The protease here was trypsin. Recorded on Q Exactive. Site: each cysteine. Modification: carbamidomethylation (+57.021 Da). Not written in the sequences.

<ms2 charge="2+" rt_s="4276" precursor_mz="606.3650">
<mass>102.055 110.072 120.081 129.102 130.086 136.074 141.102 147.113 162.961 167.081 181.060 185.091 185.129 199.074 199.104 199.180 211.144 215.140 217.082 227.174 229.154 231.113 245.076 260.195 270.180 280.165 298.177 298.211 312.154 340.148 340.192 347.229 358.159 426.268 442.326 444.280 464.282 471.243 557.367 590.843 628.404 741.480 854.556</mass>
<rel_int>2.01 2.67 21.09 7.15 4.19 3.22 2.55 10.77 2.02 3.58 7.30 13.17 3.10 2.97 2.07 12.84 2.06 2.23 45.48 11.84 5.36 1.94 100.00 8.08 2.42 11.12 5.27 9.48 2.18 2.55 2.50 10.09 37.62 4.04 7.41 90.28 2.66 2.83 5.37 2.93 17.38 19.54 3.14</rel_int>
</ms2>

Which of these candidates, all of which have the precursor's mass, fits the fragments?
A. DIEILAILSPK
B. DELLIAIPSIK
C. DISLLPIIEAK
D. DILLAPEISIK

The answer is B.

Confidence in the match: 99%
Assigned peaks:
ion	m/z
b2	245.076
y4	444.280
a2	217.082
b3	358.159
y7	741.480
y6	628.404
int(PS)	185.091
int(LL-28)	199.180
int(LL)	227.174
int(IPS-18)	280.165
y1	147.113
y3	347.229
int(LIA)	298.211
y2	260.195
y1-18	129.102
y5	557.367
int(IPS)	298.177
y1-17	130.086
y4-18	426.268
int(PS-18)	167.081
int(IA)	185.129
b4	471.243
b3-18	340.148
y5-18^2+	270.180
int(IP)	211.144
imm E	102.055